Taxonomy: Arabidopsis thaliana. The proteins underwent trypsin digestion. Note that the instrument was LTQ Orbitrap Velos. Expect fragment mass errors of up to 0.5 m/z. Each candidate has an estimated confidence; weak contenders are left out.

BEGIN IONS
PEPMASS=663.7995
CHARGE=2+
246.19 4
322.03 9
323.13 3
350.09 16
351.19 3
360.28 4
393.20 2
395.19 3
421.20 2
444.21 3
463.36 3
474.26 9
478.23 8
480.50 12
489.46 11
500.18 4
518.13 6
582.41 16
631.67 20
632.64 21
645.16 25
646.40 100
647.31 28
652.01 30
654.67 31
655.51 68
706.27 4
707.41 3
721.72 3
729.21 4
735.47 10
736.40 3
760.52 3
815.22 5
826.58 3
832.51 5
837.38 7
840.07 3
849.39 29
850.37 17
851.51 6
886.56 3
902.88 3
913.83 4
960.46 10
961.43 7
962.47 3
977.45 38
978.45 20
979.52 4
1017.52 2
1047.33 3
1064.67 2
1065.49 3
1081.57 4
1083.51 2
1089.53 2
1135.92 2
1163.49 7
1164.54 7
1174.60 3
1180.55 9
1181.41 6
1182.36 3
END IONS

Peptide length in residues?
It has 10 residues.

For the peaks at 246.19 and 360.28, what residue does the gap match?
The gap amounts to 114.09; the matching residue is asparagine (N) at residue mass 114.04.

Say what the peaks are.
y2 = 246.19 | y3 = 360.28 | y4 = 474.26 | y6 = 735.47 | y7 = 849.39 | y8 = 977.45 | y8++ = 489.46 | y9++ = 582.41 | b2 = 350.09 | b3 = 478.23 | b5 = 706.27 | b9 = 1180.55 | y8-NH3 = 960.46 | a2 = 322.03 | precursor-H2O++ = 654.67 | b2 iso1 = 351.19 | y6 iso1 = 736.40 | y7 iso1 = 850.37 | y8-NH3 iso1 = 961.43 | y8 iso1 = 978.45 | b9 iso1 = 1181.41

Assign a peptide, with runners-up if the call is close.
1. YWQNNM(+15.99)NNVK - very high

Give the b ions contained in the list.
b2, b3, b5 and b9.

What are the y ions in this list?
y2, y3, y4, y6, y7, y8 and y9.

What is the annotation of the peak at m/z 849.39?
It is y7 at m/z 849.39: the last 7 residues (NNMNNVK), charge 1+.